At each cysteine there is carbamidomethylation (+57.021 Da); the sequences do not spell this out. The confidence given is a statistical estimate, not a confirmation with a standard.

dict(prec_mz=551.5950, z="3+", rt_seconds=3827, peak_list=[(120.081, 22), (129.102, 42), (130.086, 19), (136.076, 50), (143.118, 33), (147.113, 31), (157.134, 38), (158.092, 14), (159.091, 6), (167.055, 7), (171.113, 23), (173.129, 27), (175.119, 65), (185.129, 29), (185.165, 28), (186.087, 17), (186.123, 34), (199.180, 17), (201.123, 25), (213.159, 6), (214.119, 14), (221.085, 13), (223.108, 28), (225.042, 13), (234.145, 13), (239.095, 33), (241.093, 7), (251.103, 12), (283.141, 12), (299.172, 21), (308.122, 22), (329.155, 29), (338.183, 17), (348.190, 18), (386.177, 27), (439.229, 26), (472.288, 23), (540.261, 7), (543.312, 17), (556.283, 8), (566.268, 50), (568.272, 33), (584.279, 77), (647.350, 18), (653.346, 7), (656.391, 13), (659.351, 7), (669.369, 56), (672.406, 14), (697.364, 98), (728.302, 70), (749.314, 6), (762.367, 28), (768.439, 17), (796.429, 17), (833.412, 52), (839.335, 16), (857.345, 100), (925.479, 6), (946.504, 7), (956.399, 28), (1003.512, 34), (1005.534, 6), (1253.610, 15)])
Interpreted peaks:
136.076 Imm-Y
158.092 y1-NH3
175.119 y1
185.165 internal-LV-CO
213.159 internal-LV
329.155 b3
338.183 y2
386.177 b4
439.229 y3
556.283 a6
566.268 b6-H2O
568.272 y4
584.279 b6
669.369 a7
697.364 b7
728.302 y5
768.439 a8
796.429 b8
839.335 y6-H2O
857.345 y6
925.479 b9
Peptide candidates:
1. RGDGPTLVECETYR | very high
Calculated mass: 1651.7624 Da
Intensity explained: 49%
Bonds covered: 10 of 13
Source protein: Pyruvate dehydrogenase E1 component subunit alpha (LOC100793091, I1KHP5)
Position in protein: 312-325
Order not fixed by the main ion series: R1-D3, P5-T6

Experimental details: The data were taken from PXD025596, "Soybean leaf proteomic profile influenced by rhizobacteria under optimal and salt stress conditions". The sample analysed here came from Glycine max. Soybean seeds were inoculated with the rhizobacteria Rhizobium sp. SL42, Hydrogenophaga sp. SL48, or both, with or without Bradyrhizobium japonicum, and grown under optimal or 150 mM NaCl conditions. Leaf proteomes were compared between inoculated and control plants to study growth promotion and salt stress responses. Experimental condition: material: leaf; setting: growth chamber, vermiculite; time: 28 days after planting. Protease used: trypsin. The instrument in this experiment was Q Exactive HF.